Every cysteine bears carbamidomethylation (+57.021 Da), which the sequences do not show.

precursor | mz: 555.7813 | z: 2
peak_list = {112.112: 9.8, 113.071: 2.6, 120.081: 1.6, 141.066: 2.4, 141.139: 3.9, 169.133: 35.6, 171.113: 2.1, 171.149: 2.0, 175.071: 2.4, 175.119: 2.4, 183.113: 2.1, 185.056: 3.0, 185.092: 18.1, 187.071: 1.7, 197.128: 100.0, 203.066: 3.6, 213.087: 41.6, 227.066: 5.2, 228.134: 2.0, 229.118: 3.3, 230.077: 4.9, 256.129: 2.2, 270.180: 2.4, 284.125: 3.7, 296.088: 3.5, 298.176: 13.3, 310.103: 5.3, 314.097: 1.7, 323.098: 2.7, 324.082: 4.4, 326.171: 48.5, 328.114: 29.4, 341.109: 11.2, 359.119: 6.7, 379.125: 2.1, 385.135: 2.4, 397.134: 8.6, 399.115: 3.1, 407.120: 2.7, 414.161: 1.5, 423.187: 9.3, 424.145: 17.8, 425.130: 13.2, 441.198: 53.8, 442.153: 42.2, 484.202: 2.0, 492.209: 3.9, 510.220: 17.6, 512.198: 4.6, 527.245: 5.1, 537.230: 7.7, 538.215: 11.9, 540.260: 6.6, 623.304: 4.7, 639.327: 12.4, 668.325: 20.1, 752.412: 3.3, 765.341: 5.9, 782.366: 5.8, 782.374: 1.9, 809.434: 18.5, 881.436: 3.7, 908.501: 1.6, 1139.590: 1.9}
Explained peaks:
  175.119 y1 +R
  540.260 y4 +SMF
  639.327 y5 +V
  752.412 y6 +L
  809.434 y7 +G
  908.501 y8 +V
  203.066 b2 +DS
  185.056 b2-18
  284.125 b3-18
  175.071 a2
  120.081 imm F
Possible identities: {"DSVGLVSMFR": 0.90}
Modifications: none
Molecular formula: C48H79N13O15S
Calculated monoisotopic mass: 1109.5539 Da
Precursor mass error: -5.3 ppm
Matched intensity: 9%
Bond coverage: 6 of 9
Source protein: Piwi-like protein 2 (Piwil2, Q8CDG1)
Residues: 65-74
Observed mass: 1109.548 Da

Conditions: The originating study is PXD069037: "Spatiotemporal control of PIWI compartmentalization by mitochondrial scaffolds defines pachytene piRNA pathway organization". Species sampled: Mus musculus. Testis lysates immunoprecipitated with anti-ASZ1 or rabbit IgG on Protein A agarose; SDS elution, SP3 trypsin digestion; C18 PepMap 35-min gradient; Q Exactive HF-X, top-10 HCD DDA. Recorded for this sample: material: testis; genotype: wild type; time: adult; extract: immunoprecipitate. Peptides were produced with trypsin as the protease. Where isotope peaks gave a fragment's charge, it was converted to its singly charged m/z.